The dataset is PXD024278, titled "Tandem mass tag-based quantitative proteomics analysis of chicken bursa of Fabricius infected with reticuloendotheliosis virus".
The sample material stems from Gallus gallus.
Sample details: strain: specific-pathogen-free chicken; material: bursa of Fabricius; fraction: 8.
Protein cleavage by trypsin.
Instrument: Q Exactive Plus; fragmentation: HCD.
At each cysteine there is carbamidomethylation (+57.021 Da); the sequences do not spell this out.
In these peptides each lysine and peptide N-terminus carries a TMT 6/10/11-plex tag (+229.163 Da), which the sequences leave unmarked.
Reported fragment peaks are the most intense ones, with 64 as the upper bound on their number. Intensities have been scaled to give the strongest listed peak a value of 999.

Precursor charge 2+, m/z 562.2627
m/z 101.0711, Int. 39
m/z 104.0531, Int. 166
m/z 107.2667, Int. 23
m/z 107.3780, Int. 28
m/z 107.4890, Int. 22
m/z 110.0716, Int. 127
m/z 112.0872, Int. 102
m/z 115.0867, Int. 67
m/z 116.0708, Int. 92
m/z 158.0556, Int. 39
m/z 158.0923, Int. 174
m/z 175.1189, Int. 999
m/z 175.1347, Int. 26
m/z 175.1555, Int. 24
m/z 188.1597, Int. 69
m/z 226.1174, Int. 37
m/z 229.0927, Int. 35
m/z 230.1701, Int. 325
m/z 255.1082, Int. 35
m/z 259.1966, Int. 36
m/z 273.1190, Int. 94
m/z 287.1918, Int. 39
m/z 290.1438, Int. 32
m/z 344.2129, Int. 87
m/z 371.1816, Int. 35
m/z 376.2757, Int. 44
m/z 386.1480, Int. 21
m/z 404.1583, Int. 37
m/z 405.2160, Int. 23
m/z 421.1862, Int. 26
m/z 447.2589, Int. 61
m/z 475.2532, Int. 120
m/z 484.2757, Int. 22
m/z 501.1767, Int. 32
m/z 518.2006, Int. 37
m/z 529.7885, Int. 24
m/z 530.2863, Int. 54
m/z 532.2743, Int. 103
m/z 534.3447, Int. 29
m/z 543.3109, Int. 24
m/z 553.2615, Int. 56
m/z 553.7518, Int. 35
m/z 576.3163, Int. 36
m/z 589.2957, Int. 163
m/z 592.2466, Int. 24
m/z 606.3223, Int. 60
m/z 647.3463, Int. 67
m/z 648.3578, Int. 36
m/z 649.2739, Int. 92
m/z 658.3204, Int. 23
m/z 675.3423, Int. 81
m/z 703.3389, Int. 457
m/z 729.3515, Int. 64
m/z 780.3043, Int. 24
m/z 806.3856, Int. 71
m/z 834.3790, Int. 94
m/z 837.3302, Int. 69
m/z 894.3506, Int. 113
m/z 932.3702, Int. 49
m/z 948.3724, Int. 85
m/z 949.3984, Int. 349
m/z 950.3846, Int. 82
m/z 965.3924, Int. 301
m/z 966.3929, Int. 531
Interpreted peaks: y1 at 175.1189, b6 at 703.3389, b8 at 949.3984, cleaved tag at 230.1701, y1-17 at 158.0923, immonium M at 104.0531, b5 at 589.2957, b3 at 475.2532, b4 at 532.2743, immonium R-17 at 112.0872, y2-17 at 273.1190, b7 at 834.3790, y6 at 649.2739, b2 at 344.2129, a6 at 675.3423, a7 at 806.3856, y8 at 837.3302, a3 at 447.2589, p-18^2+ at 553.2615, b1 at 287.1918, y3-17 at 404.1583, y4-17 at 518.2006, a1 at 259.1966, p-17^2+ at 553.7518, internal GGN at 229.0927, y2 at 290.1438, y3 at 421.1862, y5 at 592.2466, y7 at 780.3043
Interpretation: GGMGGNMDR
Reliability: high, 99%
Modified residues: only the fixed ones
Formula: C40[13C]4H75N14[15N]O15S2
Monoisotopic mass: 1122.5113 Da
Error: -0.4 ppm
Share of listed intensity explained: 63%
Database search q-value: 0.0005
Source protein: Myelin expression factor 2 (MYEF2, A0A8V0Z5S9)
Position in protein: 430-438
Species: Gallus gallus
Residues the ladder does not order: none